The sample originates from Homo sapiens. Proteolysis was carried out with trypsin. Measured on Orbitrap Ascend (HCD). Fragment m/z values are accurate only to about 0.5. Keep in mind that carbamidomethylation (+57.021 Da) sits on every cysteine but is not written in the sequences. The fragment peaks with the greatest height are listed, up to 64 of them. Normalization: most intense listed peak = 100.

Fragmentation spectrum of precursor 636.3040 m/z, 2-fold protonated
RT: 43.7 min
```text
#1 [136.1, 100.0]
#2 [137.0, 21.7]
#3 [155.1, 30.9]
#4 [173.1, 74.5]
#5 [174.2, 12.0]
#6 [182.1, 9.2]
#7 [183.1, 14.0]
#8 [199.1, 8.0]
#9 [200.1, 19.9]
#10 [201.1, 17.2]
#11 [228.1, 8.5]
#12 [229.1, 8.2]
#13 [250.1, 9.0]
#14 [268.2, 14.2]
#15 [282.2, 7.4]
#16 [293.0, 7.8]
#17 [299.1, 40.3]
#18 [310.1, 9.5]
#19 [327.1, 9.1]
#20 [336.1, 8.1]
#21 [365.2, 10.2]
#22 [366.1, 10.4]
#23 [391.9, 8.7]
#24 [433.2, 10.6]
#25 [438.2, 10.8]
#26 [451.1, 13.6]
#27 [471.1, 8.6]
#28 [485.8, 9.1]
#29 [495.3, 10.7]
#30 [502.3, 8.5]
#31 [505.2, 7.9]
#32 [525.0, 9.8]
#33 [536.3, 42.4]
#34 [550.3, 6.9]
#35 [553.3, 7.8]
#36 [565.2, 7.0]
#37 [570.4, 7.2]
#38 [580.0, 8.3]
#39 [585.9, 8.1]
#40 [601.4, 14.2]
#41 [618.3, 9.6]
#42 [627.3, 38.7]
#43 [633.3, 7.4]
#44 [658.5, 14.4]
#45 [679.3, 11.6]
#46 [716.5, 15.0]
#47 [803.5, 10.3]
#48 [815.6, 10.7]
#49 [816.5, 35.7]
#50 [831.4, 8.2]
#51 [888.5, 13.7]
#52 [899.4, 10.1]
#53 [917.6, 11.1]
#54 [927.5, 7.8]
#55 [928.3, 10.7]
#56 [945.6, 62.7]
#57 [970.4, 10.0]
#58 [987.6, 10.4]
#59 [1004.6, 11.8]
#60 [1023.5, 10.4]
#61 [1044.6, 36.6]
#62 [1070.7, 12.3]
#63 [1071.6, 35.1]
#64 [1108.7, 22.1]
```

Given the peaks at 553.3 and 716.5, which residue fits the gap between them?
The two peaks differ by 163.2; this matches tyrosine (Y), residue mass 163.1.

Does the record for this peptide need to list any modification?
The answer is yes: a heavy SILAC label on K10.

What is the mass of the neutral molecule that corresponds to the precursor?
1270.593 Da. Working: subtract the proton mass 1.00728 from the m/z, then multiply by 2.

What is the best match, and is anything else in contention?
YYNDYGDIIK[+8.0142] - 0.99

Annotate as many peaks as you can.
{"y8": 945.6, "a2": 299.1, "parent-H2O²⁺": 627.3, "y1": 155.1, "y9": 1108.7, "y6": 716.5, "y2": 268.2, "b8": 1004.6, "b8-NH3": 987.6, "b2": 327.1, "y7": 831.4, "y5": 553.3, "y8-H2O": 927.5}

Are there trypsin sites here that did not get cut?
Count: 0.

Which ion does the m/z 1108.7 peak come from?
The m/z 1108.7 peak is y9, meaning the last 9 residues (YNDYGDIIK), charge 1+.

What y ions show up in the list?
y1, y2, y5, y6, y7, y8 and y9.

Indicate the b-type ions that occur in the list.
b2 and b8.